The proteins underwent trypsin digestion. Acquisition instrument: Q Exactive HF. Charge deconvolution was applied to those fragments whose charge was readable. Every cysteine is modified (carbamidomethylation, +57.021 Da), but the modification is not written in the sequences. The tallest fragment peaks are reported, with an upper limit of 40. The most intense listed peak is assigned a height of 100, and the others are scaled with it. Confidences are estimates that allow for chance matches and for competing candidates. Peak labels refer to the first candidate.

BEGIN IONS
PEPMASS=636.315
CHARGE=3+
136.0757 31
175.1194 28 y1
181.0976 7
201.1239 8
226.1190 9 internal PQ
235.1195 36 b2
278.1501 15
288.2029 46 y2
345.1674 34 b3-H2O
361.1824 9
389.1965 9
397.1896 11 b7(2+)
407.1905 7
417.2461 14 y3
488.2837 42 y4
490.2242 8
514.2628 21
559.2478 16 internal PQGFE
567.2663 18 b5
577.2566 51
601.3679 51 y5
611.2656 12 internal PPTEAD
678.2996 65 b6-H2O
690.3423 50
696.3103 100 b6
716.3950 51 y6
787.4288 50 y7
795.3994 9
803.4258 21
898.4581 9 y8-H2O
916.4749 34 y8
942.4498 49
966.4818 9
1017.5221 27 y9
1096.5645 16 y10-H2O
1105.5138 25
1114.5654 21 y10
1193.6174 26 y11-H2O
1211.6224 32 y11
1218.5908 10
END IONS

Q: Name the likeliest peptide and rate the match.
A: HPQGFEPPTEADLAELR, 99%